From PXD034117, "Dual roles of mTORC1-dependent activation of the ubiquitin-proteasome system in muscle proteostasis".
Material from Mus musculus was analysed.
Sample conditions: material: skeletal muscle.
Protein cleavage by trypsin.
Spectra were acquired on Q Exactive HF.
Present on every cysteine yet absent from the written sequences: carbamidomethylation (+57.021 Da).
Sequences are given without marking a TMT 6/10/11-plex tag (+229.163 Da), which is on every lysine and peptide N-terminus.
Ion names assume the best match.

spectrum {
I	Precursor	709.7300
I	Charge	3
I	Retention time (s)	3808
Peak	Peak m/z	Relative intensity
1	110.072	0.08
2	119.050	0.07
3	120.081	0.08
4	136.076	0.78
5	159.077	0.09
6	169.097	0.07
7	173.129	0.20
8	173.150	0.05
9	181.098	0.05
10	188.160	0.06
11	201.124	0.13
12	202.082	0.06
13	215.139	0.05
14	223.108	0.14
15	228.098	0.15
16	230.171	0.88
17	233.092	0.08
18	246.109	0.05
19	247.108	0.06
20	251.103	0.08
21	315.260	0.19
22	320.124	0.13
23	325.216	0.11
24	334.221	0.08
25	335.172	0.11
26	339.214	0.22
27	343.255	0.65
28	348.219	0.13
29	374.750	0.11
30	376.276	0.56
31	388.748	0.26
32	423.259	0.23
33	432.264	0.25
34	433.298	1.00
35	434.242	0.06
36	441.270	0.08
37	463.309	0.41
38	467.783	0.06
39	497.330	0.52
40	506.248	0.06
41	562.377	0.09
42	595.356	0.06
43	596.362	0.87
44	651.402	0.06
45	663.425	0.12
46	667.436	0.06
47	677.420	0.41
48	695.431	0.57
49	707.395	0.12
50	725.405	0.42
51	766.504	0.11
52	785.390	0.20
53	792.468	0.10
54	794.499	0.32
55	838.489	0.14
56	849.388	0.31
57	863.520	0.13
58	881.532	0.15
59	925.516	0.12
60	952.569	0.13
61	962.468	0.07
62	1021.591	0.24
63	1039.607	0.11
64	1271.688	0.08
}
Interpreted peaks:
136.076: immonium Y
159.077: internal SA
173.129: internal TV-CO
201.124: internal TV
223.108: internal SY-CO
228.098: internal SAS-H2O
230.171: intact tag
233.092: internal SY-H2O
246.109: internal SAS
251.103: internal SY
315.260: a1
343.255: b1
376.276: y1
433.298: y2
497.330: b3
596.362: y3
667.436: a5
677.420: b5-H2O
695.431: b5
707.395: y4-H2O
725.405: y4
766.504: a6
794.499: b6
838.489: y5
863.520: b7-H2O
881.532: b7
925.516: y6
952.569: b8
1021.591: b9-H2O
1039.607: b9
1271.688: b11-H2O
Top candidate: LPGPTVSASYSLEYGK (99%)
Mods: only the fixed ones
Chemical formula: C92[13C]8H157N19[15N]2O29
Calculated mass: 2126.1665 Da
Explained intensity: 71%
Bond coverage: 13 of 15
Observed mass: 2126.168 Da